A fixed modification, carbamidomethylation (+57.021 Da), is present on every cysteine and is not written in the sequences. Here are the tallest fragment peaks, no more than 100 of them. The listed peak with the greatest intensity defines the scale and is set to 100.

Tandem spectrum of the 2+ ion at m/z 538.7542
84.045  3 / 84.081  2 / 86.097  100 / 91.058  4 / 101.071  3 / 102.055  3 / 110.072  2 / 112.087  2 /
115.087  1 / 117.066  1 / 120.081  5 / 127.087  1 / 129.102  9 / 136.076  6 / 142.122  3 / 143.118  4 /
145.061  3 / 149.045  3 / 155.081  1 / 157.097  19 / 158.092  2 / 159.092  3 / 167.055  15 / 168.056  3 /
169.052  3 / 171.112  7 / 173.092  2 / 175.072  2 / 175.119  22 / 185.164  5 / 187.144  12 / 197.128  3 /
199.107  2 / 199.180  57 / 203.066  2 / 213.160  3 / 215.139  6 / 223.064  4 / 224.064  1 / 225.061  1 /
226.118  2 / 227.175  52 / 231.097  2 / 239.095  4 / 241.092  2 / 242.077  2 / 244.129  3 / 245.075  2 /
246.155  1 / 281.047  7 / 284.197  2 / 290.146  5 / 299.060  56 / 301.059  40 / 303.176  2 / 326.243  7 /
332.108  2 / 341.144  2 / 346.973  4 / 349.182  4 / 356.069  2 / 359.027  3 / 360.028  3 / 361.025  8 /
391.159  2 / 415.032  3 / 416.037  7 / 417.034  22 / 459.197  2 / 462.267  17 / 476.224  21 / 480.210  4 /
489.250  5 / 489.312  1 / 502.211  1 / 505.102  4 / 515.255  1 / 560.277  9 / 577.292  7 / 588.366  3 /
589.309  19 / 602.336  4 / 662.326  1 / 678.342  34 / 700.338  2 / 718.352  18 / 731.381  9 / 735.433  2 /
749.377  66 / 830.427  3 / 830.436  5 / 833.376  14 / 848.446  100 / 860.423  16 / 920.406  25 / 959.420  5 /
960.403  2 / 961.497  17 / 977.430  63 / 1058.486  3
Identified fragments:
175.12 → y(1)
290.15 → y(2)
476.22 → y(3)
589.31 → y(4)
718.35 → y(5)
833.38 → y(6)
920.41 → y(7)
977.43 → y(8)
157.10 → b(2)
244.13 → b(3)
158.09 → y(1)-NH3
459.20 → y(3)-NH3
700.34 → y(5)-H2O
959.42 → y(8)-H2O
960.40 → y(8)-NH3
480.21 → y(8)-H2O 2+
226.12 → b(3)-H2O
341.14 → b(4)-H2O
129.10 → a(2)
332.11 → int SDE
84.05 → immonium E-H2O
86.10 → immonium L/I
102.06 → immonium E
112.09 → immonium R-NH3
159.09 → immonium W
Suggested sequence: VGSDELWDR
Chance of being right: 99%
PTMs: none; Molecular formula: C46H69N13O17; Calculated mass: 1075.4934 Da; Share of listed intensity explained: 33%; Bond coverage: 8 of 8; Order not fixed by the main ion series: none

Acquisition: This one is from Pseudomonas aeruginosa BWHPSA046. The sample: strain: PAO1; material: total cell lysate; extract: streptavidin enrichment of desthiobiotin-clicked proteins. Digestion of the proteins employed trypsin. The data come from Q Exactive Plus. Multiply charged fragments may be listed at their singly charged m/z, since the data were charge-deconvoluted.